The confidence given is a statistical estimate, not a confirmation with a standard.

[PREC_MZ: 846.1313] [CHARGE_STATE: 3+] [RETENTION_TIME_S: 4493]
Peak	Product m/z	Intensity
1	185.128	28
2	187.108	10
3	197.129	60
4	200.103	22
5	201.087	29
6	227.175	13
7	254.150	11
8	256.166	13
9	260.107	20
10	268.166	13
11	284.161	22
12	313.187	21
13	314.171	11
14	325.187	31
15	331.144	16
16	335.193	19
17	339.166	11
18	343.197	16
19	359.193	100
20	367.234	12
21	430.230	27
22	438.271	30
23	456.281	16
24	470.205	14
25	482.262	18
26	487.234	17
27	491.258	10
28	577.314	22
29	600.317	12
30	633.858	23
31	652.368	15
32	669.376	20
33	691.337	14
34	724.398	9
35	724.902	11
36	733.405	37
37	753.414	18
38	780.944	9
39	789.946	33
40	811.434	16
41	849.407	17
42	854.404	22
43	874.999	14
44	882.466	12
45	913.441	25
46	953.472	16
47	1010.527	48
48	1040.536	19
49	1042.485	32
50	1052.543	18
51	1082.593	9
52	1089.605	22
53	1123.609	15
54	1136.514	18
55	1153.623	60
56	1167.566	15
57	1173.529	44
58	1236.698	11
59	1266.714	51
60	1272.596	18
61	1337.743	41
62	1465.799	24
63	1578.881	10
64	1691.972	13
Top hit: ALASIPSRDELIAQLLGVMQAPVSG [0.50]; or ALASIPSRDELLAQLLGVMQAPVSG [0.50]
Ions assigned, assuming the first:
- y4, 359.193
- y5, 430.230
- b2, 185.128
- b3, 256.166
- b4, 343.197
- b5, 456.281
- b10, 1040.536
- b11, 1153.623
- b11++, 577.314
- b12, 1266.714
- b12++, 633.858
- b13, 1337.743
- b13++, 669.376
- b14, 1465.799
- b14++, 733.405
- b15, 1578.881
- b15++, 789.946
- b16, 1691.972
- b17++, 874.999
- b21++, 1089.605
- b4-H2O, 325.187
- b5-H2O, 438.271
- b14-H2O++, 724.398
- b15-H2O++, 780.944
- int VS, 187.108
- int PV, 197.129
- int AQ, 200.103
- int LI, 227.175
- int MQ, 260.107
- int APV, 268.166
- int PVS, 284.161
- int IAQ, 313.187
- int MQA, 331.144
- b14-H2O++ isotope, 724.902

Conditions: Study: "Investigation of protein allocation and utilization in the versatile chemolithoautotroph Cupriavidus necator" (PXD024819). Derived from Cupriavidus necator H16. Recorded for this sample: strain: H16 (DSM 428); genome: GCA_000009285.2; material: whole cells; setting: chemostat steady state; medium: minimal medium, ammonium limitation (fructose carbon source); dilution rate: 0.20 per hour. Protein cleavage by trypsin. The instrument was Q Exactive HF, and the fragmentation method was HCD.